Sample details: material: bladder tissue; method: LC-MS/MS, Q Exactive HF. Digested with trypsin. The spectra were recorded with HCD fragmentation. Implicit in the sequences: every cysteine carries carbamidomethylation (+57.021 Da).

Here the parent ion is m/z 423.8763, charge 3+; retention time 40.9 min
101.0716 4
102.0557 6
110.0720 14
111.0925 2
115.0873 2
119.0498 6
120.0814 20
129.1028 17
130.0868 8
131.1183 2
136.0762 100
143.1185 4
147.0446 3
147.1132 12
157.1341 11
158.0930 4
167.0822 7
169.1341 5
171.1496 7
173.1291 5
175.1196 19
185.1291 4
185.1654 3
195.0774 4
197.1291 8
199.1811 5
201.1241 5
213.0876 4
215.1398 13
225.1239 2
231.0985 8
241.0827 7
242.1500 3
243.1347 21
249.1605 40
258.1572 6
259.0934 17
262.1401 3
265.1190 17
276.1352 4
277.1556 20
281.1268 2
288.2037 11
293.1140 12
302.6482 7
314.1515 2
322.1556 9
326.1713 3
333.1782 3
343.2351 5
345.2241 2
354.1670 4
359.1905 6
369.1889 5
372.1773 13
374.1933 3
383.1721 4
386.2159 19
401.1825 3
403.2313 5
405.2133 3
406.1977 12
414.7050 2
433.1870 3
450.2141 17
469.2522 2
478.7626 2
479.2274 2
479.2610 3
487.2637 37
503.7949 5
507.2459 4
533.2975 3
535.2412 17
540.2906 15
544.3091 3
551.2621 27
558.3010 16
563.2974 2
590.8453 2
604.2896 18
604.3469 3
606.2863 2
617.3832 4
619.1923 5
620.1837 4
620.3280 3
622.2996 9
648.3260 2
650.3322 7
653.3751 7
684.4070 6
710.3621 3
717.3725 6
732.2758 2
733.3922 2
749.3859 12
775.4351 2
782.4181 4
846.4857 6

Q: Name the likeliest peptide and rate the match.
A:
- YLEEIATQM(+15.99)R - 0.99

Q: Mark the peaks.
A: 101.07 Imm-Q, 102.06 Imm-E, 136.08 Imm-Y, 158.09 y1-NH3+, 175.12 y1+, 249.16 a2+, 258.16 y2-CH4SO+, 276.14 y4++, 277.16 b2+, 302.65 y5-H2O++, 322.16 y2+, 354.17 internal LEE-H2O, 359.19 y6-H2O++, 372.18 internal LEE, 386.22 y3-CH4SO+, 406.20 b3+, 433.19 y3-NH3+, 450.21 y3+, 487.26 y4-CH4SO+, 507.25 a4+, 535.24 b4+, 551.26 y4+, 558.30 y5-CH4SO+, 604.29 y5-H2O+, 620.33 a5+, 622.30 y5+, 648.33 b5+, 717.37 y6-H2O+